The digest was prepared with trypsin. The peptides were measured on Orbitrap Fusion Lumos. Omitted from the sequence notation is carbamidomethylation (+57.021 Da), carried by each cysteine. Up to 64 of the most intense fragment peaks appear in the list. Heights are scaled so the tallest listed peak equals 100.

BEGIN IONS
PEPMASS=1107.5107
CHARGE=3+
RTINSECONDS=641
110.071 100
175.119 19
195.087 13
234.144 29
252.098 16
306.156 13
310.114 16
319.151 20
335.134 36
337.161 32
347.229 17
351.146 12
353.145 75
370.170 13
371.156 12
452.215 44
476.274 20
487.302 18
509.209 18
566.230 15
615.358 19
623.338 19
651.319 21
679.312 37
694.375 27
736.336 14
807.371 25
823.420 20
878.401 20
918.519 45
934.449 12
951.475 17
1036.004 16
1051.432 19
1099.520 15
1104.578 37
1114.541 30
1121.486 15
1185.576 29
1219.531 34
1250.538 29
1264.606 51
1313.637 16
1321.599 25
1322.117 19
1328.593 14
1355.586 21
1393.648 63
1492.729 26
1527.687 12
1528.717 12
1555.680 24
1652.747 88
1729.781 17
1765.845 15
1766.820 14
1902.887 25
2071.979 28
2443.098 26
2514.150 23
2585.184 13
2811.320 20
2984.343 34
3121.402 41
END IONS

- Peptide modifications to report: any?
  Nope.

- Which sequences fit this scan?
  AQHGDGLGAAGGEEPAHICVECGEGFVQGAALR
How sure: firm
Other candidates: n/a

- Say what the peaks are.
  175.119: y1 | 487.302: y5 | 615.358: y6 | 918.519: y9 | 1104.578: y11 | 1264.606: y12 | 1393.648: y13 | 1492.729: y14 | 1652.747: y15 | 1765.845: y16 | 1902.887: y17 | 1036.004: y19(2+) | 2443.098: y23 | 2514.150: y24 | 2585.184: y25 | 1321.599: y26(2+) | 2984.343: y30 | 3121.402: y31 | 337.161: b3 | 509.209: b5 | 566.230: b6 | 679.312: b7 | 736.336: b8 | 807.371: b9 | 878.401: b10 | 1121.486: b13 | 1250.538: b14 | 1555.680: b17 | 319.151: b3-H2O | 651.319: a7 | 1527.687: a17 | 195.087: internal HG | 306.156: internal PAH | 310.114: internal HGD | 110.071: imm H

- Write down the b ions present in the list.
  b3, b5, b6, b7, b8, b9, b10, b13, b14 and b17.